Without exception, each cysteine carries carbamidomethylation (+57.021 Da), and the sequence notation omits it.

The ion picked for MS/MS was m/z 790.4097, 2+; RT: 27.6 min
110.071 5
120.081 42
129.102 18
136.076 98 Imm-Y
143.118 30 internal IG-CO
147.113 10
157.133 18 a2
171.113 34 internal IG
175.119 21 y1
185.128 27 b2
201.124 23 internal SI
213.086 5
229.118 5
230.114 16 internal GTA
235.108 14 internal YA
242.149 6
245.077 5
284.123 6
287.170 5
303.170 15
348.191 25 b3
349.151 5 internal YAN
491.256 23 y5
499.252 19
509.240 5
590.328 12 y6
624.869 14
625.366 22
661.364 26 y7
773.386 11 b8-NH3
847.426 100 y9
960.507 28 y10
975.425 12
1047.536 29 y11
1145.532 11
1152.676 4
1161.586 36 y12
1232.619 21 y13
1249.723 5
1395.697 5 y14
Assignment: ALYANSIGEAVSGTAR (0.99)
Molecular formula: C67H110N20O24; Calculated monoisotopic mass: 1578.8002 Da; Error: +2.9 ppm; Bonds covered: 10 of 15; Organism: Homo sapiens

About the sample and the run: The sample derives from Homo sapiens. Conditions of this sample: material: lung tissue; clinical group: lung squamous cell carcinoma tumor; method: label-free LC-MS/MS, Q Exactive, basic reversed-phase fractionation; fraction: bRPLC fraction 09. These are HCD spectra.